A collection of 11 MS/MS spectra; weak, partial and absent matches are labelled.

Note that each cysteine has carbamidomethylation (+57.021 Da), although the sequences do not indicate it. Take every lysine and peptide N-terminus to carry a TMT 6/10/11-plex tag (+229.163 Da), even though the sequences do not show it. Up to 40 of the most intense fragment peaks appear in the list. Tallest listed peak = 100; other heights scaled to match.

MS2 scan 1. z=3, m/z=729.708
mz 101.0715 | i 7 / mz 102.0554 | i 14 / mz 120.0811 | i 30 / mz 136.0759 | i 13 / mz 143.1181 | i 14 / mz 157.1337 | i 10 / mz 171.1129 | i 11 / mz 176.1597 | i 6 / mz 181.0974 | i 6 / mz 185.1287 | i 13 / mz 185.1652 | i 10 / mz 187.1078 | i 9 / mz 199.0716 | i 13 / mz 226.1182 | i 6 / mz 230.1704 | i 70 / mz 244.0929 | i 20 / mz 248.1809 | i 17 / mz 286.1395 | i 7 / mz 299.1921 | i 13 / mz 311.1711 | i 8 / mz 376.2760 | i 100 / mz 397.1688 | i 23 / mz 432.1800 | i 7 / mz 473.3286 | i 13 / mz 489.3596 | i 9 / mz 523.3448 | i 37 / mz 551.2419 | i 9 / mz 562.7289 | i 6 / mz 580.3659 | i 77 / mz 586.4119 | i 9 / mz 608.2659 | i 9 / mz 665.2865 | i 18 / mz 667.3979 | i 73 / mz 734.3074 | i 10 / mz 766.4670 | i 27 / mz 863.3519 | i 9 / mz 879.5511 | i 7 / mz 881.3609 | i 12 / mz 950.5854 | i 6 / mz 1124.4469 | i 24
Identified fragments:
immonium E: 102.0554
immonium F: 120.0811
internal GL-CO: 143.1181
internal LA-CO: 157.1337
internal GL: 171.1129
internal LA: 185.1287
internal VS: 187.1078
tag ion: 230.1704
internal AN[Deamidated]G: 244.0929
internal N[Deamidated]GL: 286.1395
y1+: 376.2760
b1+: 397.1688
y2+: 523.3448
b3+: 551.2419
y3+: 580.3659
b4+: 608.2659
b5+: 665.2865
y4+: 667.3979
b6-H2O+: 734.3074
y5+: 766.4670
b7-H2O+: 863.3519
y6+: 879.5511
b7+: 881.3609
y7+: 950.5854
b10+: 1124.4469
Sequences that fit: {"S[Phospho]PGGGSEAN[Deamidated]GLALVSGFK": "highly likely"}
Monoisotopic mass: 2186.1026 Da; Explained intensity: 82%; Bond coverage: 13 of 17; Protein's organism: Homo sapiens; Measured neutral mass: 2186.102 Da

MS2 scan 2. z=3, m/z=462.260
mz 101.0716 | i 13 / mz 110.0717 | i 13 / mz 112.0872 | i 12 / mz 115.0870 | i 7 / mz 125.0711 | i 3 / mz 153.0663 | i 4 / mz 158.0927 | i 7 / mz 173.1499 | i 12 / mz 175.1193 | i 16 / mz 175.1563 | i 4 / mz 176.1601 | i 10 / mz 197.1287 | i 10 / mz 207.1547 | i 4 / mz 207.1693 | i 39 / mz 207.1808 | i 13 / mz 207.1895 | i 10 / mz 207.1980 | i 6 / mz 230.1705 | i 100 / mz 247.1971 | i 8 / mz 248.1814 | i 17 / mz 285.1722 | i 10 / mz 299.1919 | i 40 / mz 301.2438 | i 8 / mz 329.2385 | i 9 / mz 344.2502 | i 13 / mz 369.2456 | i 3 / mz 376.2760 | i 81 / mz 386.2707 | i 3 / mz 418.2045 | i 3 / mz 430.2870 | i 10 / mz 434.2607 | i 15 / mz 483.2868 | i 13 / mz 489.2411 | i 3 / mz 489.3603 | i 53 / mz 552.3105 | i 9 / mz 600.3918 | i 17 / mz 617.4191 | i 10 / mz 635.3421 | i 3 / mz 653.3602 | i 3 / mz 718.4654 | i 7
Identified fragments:
immonium Q: 101.0716
immonium R-NH3: 112.0872
tag ion: 230.1705
b3-H3PO4++: 285.1722
y1+: 376.2760
b1+: 386.2707
b2-NH3+: 483.2868
y2+: 489.3603
y3-NH3+: 600.3918
y3+: 617.4191
y4+: 718.4654
Sequences that fit: {"RNS[Phospho]TQLK": "almost certain"}
Monoisotopic mass: 1383.7641 Da; Explained intensity: 51%; Bond coverage: 5 of 6; Protein's organism: Homo sapiens; Measured neutral mass: 1383.758 Da

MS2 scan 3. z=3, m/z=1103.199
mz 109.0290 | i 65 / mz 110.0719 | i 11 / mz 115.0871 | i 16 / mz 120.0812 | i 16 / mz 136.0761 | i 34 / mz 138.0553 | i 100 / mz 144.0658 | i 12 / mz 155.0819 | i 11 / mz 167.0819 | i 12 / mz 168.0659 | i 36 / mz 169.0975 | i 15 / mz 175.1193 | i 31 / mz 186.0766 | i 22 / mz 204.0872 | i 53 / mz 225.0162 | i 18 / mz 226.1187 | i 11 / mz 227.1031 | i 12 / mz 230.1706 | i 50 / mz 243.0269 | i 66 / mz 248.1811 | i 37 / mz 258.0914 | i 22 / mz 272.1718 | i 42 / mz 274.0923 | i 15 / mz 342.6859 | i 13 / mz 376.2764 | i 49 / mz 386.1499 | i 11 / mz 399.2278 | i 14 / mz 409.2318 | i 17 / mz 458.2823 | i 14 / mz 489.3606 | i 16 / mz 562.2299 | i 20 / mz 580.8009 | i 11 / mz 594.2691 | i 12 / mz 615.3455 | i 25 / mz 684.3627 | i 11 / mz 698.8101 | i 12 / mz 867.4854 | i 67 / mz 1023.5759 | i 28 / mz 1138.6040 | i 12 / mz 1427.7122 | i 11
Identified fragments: no assignments
Sequences that fit: no peptide assigned
Measured neutral mass: 3306.575 Da

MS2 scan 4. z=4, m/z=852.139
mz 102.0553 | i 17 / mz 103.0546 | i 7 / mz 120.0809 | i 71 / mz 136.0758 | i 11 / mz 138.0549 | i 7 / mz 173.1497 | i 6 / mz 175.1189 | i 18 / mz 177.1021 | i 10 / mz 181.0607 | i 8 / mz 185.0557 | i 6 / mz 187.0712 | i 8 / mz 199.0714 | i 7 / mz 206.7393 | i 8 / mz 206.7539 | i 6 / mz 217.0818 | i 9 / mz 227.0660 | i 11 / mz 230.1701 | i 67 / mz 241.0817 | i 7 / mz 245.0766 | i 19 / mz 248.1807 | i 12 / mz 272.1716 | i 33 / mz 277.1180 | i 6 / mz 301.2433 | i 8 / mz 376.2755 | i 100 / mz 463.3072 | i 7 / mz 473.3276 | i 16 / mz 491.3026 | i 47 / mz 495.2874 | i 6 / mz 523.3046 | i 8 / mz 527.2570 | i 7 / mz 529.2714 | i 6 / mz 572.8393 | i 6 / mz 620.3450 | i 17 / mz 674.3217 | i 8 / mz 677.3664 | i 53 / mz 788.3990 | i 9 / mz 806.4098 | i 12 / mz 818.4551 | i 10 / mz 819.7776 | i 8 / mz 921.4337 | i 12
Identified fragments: no assignments
Sequences that fit: unassigned
Measured neutral mass: 3404.527 Da

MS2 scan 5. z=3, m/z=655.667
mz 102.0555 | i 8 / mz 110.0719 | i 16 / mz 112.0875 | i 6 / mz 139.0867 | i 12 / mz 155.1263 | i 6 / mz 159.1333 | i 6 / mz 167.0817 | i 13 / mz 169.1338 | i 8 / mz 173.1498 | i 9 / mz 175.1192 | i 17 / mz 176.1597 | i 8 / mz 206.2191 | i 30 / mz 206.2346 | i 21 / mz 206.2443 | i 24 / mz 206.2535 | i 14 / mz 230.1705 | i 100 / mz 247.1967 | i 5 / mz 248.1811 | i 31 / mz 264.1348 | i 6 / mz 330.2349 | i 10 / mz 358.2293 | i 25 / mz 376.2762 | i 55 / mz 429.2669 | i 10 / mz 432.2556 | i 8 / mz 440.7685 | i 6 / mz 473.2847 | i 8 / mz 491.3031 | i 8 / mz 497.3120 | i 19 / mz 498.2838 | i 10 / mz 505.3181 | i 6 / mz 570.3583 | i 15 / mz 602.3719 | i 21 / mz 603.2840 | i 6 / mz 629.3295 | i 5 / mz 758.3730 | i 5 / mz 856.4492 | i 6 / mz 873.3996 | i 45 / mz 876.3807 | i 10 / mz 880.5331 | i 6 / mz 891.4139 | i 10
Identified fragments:
immonium E: 102.0555
immonium H: 110.0719
immonium R-NH3: 112.0875
tag ion: 230.1705
a1+: 330.2349
b1+: 358.2293
y1+: 376.2762
b2+: 429.2669
y6-NH3++: 432.2556
y6++: 440.7685
y7++: 497.3120
b3-H3PO4+: 498.2838
y3+: 570.3583
b4-H3PO4+: 629.3295
b5-H3PO4+: 758.3730
b6-H3PO4+: 873.3996
y6+: 880.5331
Sequences that fit: {"QAS[Phospho]MEDIPGRGHK via the M+1 peak": "almost certain"}
Monoisotopic mass: 1962.9752 Da; Explained intensity: 55%; Bond coverage: 6 of 12; Protein's organism: Homo sapiens; Measured neutral mass: 1963.979 Da (M+1 peak)

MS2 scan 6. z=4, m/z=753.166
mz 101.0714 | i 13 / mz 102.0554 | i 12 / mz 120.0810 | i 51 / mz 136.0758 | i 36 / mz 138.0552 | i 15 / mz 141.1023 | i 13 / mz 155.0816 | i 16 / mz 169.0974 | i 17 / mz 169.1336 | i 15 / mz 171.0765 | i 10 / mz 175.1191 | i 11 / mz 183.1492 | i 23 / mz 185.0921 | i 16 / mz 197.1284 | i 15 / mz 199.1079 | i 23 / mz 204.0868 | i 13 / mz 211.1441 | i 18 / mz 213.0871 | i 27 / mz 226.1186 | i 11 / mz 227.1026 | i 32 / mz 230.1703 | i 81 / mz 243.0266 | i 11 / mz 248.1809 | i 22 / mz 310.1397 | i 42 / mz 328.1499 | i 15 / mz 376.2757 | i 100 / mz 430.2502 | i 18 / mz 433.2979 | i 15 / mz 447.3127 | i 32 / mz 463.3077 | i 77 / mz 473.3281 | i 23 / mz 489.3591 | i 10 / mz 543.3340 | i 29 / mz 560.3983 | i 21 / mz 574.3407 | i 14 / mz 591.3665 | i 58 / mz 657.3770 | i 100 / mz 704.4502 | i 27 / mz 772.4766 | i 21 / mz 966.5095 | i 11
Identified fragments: no assignments
Sequences that fit: none found
Measured neutral mass: 3008.635 Da

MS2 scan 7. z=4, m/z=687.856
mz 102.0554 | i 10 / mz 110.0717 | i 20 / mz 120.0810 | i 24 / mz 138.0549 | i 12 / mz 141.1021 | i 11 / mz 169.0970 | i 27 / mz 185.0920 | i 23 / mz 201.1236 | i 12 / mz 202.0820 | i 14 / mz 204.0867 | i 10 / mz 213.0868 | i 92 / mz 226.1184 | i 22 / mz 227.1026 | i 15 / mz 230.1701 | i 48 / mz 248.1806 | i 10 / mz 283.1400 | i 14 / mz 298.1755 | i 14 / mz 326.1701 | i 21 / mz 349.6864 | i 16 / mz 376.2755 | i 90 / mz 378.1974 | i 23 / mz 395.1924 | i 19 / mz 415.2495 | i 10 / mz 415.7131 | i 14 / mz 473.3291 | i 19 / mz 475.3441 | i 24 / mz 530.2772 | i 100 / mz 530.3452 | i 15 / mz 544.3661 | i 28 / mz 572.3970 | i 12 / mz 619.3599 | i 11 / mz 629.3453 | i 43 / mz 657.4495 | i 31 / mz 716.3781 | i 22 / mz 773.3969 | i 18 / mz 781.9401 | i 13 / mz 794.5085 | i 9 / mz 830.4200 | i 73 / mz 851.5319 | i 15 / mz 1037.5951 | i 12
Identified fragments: no assignments
Sequences that fit: no peptide assigned
Measured neutral mass: 2747.395 Da

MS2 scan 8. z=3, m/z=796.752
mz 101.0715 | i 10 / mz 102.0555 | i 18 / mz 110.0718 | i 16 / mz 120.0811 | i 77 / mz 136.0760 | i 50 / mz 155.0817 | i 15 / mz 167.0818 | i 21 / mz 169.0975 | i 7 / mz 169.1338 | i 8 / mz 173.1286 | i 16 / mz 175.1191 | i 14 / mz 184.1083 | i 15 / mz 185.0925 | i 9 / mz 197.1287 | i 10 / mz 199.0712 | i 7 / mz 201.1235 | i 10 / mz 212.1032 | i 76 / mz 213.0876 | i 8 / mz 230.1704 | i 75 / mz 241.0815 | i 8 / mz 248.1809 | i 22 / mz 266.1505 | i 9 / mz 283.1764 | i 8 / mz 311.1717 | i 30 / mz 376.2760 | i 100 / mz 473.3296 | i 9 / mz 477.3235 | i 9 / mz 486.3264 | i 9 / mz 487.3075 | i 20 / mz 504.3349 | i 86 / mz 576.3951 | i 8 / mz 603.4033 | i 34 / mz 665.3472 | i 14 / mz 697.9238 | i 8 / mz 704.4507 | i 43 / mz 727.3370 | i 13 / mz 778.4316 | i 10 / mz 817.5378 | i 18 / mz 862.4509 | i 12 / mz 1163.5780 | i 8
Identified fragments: no assignments
Sequences that fit: unknown
Measured neutral mass: 2387.234 Da

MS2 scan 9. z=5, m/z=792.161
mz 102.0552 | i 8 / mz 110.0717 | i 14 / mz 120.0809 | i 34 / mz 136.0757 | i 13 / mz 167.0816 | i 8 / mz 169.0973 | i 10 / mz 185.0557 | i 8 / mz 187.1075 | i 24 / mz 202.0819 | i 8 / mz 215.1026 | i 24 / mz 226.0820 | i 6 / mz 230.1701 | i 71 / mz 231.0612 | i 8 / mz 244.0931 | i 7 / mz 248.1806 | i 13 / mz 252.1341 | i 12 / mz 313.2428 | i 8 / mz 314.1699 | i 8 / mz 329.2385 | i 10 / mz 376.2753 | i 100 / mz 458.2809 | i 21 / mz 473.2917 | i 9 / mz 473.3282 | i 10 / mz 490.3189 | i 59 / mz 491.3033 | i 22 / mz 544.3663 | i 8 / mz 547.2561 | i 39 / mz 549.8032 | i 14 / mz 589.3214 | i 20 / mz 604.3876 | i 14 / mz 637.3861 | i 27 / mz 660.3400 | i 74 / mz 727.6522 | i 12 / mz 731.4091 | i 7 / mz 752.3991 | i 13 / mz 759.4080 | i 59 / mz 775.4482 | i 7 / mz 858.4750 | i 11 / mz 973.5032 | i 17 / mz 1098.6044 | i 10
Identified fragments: no assignments
Sequences that fit: unassigned
Measured neutral mass: 3955.769 Da

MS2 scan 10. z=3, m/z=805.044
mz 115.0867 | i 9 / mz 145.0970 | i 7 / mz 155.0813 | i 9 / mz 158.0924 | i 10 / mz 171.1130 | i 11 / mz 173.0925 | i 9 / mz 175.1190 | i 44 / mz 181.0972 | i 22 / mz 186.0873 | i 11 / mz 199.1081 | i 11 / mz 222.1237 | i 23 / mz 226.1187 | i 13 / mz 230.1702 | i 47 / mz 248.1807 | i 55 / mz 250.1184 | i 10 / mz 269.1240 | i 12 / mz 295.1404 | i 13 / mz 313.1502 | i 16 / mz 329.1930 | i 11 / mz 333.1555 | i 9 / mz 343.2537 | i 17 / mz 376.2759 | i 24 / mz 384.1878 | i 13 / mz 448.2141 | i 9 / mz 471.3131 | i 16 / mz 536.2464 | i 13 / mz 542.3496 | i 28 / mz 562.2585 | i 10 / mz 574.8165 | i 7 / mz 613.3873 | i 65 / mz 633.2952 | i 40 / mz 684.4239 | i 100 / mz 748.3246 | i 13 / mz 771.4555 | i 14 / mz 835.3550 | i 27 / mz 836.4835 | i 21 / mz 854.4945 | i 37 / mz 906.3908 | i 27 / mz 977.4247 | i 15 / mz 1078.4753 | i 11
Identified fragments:
internal AT-CO: 145.0970
internal AT-H2O: 155.0813
y1-NH3+: 158.0924
internal PT-CO: 171.1130
internal AT: 173.0925
y1+: 175.1190
internal PT-H2O: 181.0972
internal NA: 186.0873
internal PT: 199.1081
tag ion: 230.1702
internal PTN-H2O: 295.1404
internal PTN: 313.1502
b1+: 343.2537
internal PTNA: 384.1878
y4+: 448.2141
b2+: 471.3131
b3+: 542.3496
y5+: 562.2585
b4+: 613.3873
y6+: 633.2952
b5+: 684.4239
y7+: 748.3246
b6+: 771.4555
y8+: 835.3550
b7-H3PO4+: 854.4945
y9+: 906.3908
y10+: 977.4247
y11+: 1078.4753
Sequences that fit: {"IQAAAST[Phospho]PTNATAASDANTGDR": "highly likely", "IQAAASTPT[Phospho]NATAASDANTGDR": "less likely"}
Positional isomers that this scan does not fully resolve.
Monoisotopic mass: 2412.1121 Da; Explained intensity: 76%; Bond coverage: 15 of 21; Protein's organism: Homo sapiens; Measured neutral mass: 2412.110 Da

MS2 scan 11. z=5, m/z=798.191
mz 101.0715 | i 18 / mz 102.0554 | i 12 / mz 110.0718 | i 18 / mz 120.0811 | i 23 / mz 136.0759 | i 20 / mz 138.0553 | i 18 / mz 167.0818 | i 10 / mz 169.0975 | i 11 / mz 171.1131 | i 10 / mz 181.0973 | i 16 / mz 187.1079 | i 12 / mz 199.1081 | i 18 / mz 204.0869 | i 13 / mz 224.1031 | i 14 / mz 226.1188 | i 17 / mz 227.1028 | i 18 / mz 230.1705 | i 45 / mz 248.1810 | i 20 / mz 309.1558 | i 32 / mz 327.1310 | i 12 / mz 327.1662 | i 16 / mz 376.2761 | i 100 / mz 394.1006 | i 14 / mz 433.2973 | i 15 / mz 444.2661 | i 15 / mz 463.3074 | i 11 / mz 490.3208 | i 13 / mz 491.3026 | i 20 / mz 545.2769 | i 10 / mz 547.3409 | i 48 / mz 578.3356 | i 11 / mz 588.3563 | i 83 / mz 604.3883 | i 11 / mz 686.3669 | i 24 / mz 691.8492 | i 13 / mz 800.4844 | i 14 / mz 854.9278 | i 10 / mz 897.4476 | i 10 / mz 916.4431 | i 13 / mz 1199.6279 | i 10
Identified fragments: no assignments
Sequences that fit: none found
Measured neutral mass: 3985.919 Da

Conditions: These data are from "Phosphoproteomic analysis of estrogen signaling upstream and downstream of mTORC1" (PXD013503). The material is from Homo sapiens. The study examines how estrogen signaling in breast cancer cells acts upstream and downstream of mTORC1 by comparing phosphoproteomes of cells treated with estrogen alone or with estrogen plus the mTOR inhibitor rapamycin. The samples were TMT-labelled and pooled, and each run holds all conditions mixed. The peptides were measured on Q Exactive.